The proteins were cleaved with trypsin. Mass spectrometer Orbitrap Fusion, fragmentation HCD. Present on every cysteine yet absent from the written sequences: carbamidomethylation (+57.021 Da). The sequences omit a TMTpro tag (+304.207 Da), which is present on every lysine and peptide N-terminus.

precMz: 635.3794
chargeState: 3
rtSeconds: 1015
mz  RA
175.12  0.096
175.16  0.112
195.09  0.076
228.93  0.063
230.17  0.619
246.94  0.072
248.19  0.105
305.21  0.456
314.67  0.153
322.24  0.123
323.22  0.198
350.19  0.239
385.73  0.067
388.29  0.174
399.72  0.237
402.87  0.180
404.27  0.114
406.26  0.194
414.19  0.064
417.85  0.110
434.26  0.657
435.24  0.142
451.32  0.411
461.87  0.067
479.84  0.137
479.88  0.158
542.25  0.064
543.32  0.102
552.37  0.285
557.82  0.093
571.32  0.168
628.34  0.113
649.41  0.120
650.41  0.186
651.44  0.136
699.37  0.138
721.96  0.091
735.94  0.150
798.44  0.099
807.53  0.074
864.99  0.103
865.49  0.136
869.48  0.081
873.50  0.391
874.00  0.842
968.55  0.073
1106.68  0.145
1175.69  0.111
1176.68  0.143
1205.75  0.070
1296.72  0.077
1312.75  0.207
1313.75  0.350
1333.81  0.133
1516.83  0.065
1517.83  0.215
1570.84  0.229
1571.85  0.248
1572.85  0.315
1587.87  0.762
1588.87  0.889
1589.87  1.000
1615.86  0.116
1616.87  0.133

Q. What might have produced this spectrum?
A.
  EHGAVAVERVTK (0.99)

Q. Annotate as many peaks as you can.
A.
* 451.32 = y1+
* 552.37 = y2+
* 651.44 = y3+
* 807.53 = y4+
* 404.27 = y4++
* 1106.68 = y7+
* 1205.75 = y8+
* 1333.81 = y10+
* 735.94 = y11++
* 434.26 = b1+
* 571.32 = b2+
* 628.34 = b3+
* 314.67 = b3++
* 699.37 = b4+
* 350.19 = b4++
* 798.44 = b5+
* 399.72 = b5++
* 869.48 = b6+
* 435.24 = b6++
* 968.55 = b7+
* 406.26 = a1+
* 543.32 = a2+
* 305.21 = cleaved tag

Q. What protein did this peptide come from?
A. NSFL1 cofactor p47 (Nsfl1c, O35987), residues 128 to 139.